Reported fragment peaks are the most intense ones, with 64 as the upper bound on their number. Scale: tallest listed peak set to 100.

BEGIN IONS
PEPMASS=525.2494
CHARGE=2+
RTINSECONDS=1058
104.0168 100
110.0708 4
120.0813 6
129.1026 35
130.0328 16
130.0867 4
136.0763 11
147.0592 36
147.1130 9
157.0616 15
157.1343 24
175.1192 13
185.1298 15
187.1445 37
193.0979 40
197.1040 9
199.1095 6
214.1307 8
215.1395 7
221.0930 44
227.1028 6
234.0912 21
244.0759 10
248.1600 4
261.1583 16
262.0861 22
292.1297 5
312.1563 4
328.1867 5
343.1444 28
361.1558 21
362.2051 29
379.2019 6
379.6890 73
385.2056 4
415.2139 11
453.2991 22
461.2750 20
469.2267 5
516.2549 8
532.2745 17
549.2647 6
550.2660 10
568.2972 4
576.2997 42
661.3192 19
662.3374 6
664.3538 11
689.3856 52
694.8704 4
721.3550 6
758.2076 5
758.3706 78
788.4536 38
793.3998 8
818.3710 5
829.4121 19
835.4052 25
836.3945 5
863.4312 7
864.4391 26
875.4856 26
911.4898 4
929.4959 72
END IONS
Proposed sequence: GYAPEEIDR
P(correct): 0.99
Molecular formula: C45H68N12O17; Precursor mass error: +1.6 ppm; Intensity explained: 26%; Bond coverage: 5 of 8; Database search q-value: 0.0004; Protein: Nucleotidyltransferase domain-containing protein (GFC01_00810, A0A6N7ILI4); Position in protein: 82-90; Measured neutral mass: 1048.484 Da; Order not fixed by the main ion series: G1-Y2, E6-D8
Fragment assignments: 136.0763: imm Y; 175.1192: y_1; 193.0979: a_2; 221.0930: b_2; 292.1297: b_3; 379.6890: y_6(2+); 415.2139: y_7(2+); 532.2745: y_4; 661.3192: y_5; 758.3706: y_6; 829.4121: y_7

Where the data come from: organism=Desulfofundulus sp. TPOSR. Cleavage enzyme: trypsin. Instrument: Orbitrap Exploris 480; fragmentation: HCD.